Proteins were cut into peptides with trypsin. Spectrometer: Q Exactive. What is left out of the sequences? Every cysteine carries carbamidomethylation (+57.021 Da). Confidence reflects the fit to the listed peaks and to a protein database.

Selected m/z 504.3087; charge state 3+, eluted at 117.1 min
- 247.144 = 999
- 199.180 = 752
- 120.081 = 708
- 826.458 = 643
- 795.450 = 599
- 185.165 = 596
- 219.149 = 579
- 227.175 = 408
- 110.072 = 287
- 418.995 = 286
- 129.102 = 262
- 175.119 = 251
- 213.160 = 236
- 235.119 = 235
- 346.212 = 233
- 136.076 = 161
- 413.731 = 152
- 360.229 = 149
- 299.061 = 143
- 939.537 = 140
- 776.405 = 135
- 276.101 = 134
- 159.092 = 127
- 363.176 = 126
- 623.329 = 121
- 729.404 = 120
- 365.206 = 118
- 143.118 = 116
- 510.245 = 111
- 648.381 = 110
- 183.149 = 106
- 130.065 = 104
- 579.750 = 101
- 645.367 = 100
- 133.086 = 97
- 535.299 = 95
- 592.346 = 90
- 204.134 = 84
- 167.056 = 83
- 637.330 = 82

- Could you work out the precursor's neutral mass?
  The m/z less the proton mass (1.00728), all multiplied by 3, is 1509.904 Da.

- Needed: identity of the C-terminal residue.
  Lysine, K.

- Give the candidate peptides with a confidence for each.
  ILVFVIPHQFIGK
ID confidence: 0.99
Alternative assignments: nothing close

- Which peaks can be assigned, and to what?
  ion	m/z
immonium H	110.072
immonium F	120.081
y_1-H2O+	129.102
a_2+	199.180
y_2+	204.134
b_2+	227.175
VFV internal	346.212
LVF internal	360.229
PHQ internal	363.176
y_6++	365.206
y_7++	413.731
PHQF internal	510.245
y_5+	592.346
PHQFI internal	623.329
y_6+	729.404
y_7+	826.458
y_8+	939.537